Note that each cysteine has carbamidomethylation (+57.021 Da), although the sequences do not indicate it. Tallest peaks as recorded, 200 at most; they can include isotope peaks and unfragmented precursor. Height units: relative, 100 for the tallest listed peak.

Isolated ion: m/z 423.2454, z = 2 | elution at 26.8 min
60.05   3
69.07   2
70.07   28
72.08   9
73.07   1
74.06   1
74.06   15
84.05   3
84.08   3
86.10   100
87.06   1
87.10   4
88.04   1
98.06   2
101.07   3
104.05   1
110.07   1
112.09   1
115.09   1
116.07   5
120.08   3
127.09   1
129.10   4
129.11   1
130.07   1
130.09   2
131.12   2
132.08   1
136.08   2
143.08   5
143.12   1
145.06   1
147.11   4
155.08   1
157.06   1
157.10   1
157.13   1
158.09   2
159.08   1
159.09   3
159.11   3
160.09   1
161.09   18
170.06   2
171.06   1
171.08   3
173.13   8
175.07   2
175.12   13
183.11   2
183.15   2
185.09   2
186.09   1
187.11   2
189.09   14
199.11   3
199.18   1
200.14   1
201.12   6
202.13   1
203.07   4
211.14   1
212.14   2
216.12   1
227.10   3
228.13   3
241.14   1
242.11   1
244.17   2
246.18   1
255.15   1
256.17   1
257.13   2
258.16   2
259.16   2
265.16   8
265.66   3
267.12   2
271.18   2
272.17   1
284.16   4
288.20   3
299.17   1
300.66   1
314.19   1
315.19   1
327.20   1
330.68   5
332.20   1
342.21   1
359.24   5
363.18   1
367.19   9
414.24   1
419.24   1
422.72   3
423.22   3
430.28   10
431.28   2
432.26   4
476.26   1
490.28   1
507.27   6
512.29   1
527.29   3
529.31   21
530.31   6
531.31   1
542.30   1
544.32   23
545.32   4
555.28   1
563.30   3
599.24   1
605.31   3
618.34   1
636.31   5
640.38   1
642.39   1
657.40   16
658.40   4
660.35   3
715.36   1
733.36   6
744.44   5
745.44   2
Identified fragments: y1 (175.12); y2 (288.20); y3 (359.24); y4 (430.28); y5 (544.32); y6 (657.40); y7 (744.44); b2 (189.09); y1-NH3 (158.09); y2-NH3 (271.18); y3-NH3 (342.21); y5-NH3 (527.29); y6-NH3 (640.38); b2-H2O (171.08); b3-H2O (284.16); a1 (74.06); a2 (161.09); parent-H2O^2+ (414.24); AA-CO internal (115.09); AA internal (143.08); SL-CO internal (173.13); SL-H2O internal (183.11); NA internal (186.09); LN-CO internal (200.14); SL internal (201.12); LN internal (228.13); AAL internal (256.17); NAA internal (257.13); LNA internal (299.17); Imm-S (60.05); Imm-L/I (86.10); Imm-N (87.06); Imm-R-NH3 (112.09); Imm-R (129.11); Imm-L/I M+1 (87.10); SL internal M+1 (202.13); y4 M+1 (431.28); y5 M+1 (545.32); y6 M+1 (658.40); y7 M+1 (745.44)
Assignment: TSLNAALR
Conf.: 99%
Competing matches: n/a
Formula: C35H64N12O12; Error: -0.5 ppm; Share of listed intensity explained: 57%; Cleavages seen: 7 of 7; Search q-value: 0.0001; Protein: 2,3,4,5-tetrahydropyridine-2-carboxylate N-succinyltransferase (MXAN_6779, Q1CXH7); Residues: 267-274; Protein's organism: Myxococcus xanthus; Neutral mass: 844.476 Da; Order not fixed by the main ion series: none

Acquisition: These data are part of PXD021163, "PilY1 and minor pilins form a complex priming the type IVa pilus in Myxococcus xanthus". The sample derives from Myxococcus xanthus DK 1622. Sample details: strain: DK1622 derivative. Proteins were digested with trypsin. The measurements were made on Q Exactive.